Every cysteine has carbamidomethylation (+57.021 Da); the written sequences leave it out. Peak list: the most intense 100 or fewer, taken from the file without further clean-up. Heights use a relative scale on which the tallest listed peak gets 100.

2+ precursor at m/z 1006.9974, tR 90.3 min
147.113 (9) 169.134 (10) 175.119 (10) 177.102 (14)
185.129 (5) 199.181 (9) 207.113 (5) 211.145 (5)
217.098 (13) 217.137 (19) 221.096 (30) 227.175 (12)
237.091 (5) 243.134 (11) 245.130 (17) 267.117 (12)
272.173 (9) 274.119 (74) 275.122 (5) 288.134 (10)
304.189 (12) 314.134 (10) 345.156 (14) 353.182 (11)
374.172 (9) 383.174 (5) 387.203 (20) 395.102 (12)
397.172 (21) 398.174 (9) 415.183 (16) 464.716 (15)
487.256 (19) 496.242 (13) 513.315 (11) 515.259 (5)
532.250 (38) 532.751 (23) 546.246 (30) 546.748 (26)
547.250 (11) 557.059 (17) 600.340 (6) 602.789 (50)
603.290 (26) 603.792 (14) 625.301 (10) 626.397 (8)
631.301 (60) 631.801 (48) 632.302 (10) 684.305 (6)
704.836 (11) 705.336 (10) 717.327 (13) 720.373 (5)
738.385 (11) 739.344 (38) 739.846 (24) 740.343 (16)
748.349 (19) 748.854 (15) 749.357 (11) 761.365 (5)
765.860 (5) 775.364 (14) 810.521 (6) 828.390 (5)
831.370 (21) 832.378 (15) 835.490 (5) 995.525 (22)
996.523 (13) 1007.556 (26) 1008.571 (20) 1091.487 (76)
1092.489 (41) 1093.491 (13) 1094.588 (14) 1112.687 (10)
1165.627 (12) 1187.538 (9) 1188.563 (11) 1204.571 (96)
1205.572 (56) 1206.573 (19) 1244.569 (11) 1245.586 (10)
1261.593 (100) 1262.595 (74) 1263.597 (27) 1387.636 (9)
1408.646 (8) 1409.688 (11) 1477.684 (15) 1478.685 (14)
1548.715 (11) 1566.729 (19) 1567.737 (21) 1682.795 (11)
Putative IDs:
1. FPDPLM[+15.9949]NPYLGFSALLMA - fair
2. PFDPLM[+15.9949]NPYLGFSALLMA - speculative
Ion assignments, assuming the first:
y2	221.096
b2	245.130
internal-PDPLM[+15.9949]N	684.305
b6	717.327
b7	831.370
b7 iso1	832.378
b9	1091.487
b9 iso1	1092.489
b9 iso2	1093.491
b10-17	1187.538
b10	1204.571
b10 iso1	1205.572
b10 iso2	1206.573
b11-17	1244.569
b11	1261.593
b11 iso1	1262.595
b11 iso2	1263.597
b13-18	1477.684
b13-18 iso1	1478.685
b14-18	1548.715
b14	1566.729
b14 iso1	1567.737

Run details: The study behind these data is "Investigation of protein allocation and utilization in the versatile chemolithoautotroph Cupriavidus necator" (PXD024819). The sample was obtained from Cupriavidus necator H16. Recorded for this sample: strain: H16 (DSM 428); genome: GCA_000009285.2; material: whole cells; setting: chemostat steady state; medium: minimal medium, ammonium limitation (fructose carbon source); dilution rate: 0.25 per hour. The enzyme used for digestion was trypsin. The spectra come from Q Exactive HF, and fragmentation was by HCD.